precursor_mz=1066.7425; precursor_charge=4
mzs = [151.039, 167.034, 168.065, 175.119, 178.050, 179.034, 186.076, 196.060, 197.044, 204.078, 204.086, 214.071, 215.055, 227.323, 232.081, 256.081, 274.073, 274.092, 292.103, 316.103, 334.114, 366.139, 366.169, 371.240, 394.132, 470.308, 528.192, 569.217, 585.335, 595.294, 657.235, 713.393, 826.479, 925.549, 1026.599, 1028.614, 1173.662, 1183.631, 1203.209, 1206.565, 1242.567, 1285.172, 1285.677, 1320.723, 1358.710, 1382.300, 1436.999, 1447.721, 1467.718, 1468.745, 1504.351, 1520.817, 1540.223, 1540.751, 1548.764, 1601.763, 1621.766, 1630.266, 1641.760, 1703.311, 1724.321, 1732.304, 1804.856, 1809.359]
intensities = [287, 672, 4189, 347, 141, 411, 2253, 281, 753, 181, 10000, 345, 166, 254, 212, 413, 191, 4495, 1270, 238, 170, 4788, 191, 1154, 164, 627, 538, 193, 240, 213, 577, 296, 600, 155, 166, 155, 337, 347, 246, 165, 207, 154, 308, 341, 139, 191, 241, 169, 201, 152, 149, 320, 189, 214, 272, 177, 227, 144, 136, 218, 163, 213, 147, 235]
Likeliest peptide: VSNQTLSLFFTVLQDVPVR, glycosylated (about 2101 Da of glycan, composition uncertain) (confidence 0.90)
Annotated peaks:
mz,ion
168.065,HexNAc-2H2O
175.119,y1
186.076,HexNAc-H2O
204.086,HexNAc
274.092,NeuAc-H2O
292.103,NeuAc
366.139,HexHexNAc
371.240,y3
470.308,y4
528.192,Hex2HexNAc
585.335,y5
657.235,HexHexNAcNeuAc
713.393,y6
826.479,y7
925.549,y8
1026.599,y9
1173.662,y10
1183.631,Y1++
1285.172,Y2++
1285.677,Y2++ isotope
1320.723,y11

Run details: Conditions of this sample: material: plasma. The digesting enzyme was trypsin. Fragmentation technique: HCD.